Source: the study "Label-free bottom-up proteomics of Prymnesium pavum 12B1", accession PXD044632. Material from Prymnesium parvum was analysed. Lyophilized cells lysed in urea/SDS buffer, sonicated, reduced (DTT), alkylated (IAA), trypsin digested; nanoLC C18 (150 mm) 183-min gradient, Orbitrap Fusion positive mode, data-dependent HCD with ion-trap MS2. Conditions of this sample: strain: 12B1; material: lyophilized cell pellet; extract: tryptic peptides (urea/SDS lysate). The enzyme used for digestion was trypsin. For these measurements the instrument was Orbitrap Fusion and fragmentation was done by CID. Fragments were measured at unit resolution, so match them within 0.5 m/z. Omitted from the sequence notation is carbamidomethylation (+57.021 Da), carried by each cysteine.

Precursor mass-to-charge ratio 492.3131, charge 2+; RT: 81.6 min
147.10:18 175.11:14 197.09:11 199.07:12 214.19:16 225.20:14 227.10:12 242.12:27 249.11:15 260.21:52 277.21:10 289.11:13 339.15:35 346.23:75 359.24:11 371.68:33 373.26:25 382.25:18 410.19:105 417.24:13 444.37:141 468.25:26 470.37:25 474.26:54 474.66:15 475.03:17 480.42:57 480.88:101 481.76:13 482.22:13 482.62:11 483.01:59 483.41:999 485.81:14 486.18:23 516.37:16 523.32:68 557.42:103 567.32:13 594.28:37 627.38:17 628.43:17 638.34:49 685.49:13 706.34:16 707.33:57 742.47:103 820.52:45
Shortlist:
  QLGGAIALLK (0.99)
Elemental formula: C45H82N12O12 | Theoretical neutral mass: 982.6175 Da | Precursor mass error: -6.0 ppm | Backbone bonds with an ion: 5 of 9 | From protein: ArsA/GET3 Anion-transporting ATPase-like domain-containing protein (AB1Y20_023638, A0AB34JGU9) | Location: 249-258 | Organism: Prymnesium parvum | Measured neutral mass: 982.612 Da | Order not shown by the fragments: Q1-L2, G3-A5, L9-K10
Peak assignments: y2+ +LK (260.21), y3+ +L (373.26), y4+ +A (444.37), y5+ +I (557.42), y8+ +GGA (742.47), y8++ (371.68), b4-NH3+ (339.15), b5-NH3+ (410.19), b6-NH3+ (523.32), b7-NH3+ (594.28), b8-NH3+ (707.33), b9-NH3+ (820.52), precursor-H2O++ (483.41)